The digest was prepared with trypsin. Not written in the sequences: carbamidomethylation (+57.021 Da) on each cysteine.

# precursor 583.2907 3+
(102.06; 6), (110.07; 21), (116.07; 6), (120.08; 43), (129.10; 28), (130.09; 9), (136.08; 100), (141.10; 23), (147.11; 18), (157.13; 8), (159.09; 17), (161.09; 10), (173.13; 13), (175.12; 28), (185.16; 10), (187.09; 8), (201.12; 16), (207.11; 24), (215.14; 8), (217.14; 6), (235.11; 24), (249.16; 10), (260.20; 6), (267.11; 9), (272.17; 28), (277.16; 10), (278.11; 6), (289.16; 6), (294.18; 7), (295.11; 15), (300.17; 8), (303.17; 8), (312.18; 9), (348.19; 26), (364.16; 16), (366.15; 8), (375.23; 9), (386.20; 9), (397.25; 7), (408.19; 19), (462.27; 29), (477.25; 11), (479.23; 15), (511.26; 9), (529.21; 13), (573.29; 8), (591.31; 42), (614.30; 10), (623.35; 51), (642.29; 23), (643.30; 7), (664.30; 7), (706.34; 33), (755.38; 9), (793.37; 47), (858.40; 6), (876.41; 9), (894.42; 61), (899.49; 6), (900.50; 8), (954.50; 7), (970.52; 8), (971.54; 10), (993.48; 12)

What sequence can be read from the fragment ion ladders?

The neutral mass of the precursor (m/z 583.2907, 3+) is 1746.850 Da.

The y ions, taken from the C-terminus, build up from water plus a proton (19.018):
y1 175.12: +156.10 = R
y3 375.23: +200.11 = a gap that could be L/I + S, or T + V
y4 462.27: +87.04 = S
y5 591.31: +129.04 = E
y6 706.34: +115.03 = D
y7 793.37: +87.03 = S
y8 894.42: +101.05 = T
y9 993.48: +99.06 = V
The whole peptide (MH+) lies 754.38 above the last y ion, matching a gap, not read here

In the b series, reading runs from the N-terminus and begins at a proton (1.007):
b2 235.11: +234.10 = a gap that could be A + Y, or F + S, or H + P
b3 348.19: +113.08 = L/I
b4 511.26: +163.07 = Y
b5 642.29: +131.03 = M
b6 755.38: +113.09 = L/I

What the steps support is (234.10 Da)LYMLVTSDES(200.11 Da)R; they leave the rest open. Read L as L or I.

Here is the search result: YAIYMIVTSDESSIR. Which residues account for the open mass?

Gap 234.10 -> YA (234.100)
Gap 200.11 -> SI (200.116)
Total: 1746.850 Da calculated, 1746.850 Da from the precursor.

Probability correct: 99%
Ion assignments: 136.08 immonium Y; 894.42 y8; 793.37 y7; 591.31 y5; 706.34 y6; 462.27 y4; 175.12 y1; 348.19 b3; 235.11 b2; 207.11 a2; 642.29 b5; 408.19 int(IYM); 201.12 int(VT); 295.11 int(YM); 479.23 int(AIYM); 173.13 int(VT-CO); 993.48 y9; 249.16 int(IY-CO); 277.16 int(IY); 614.30 a5; 876.41 y8-H2O; 511.26 b4; 375.23 y3; 755.38 b6; 267.11 int(YM-CO); 573.29 y5-H2O; 102.06 immonium E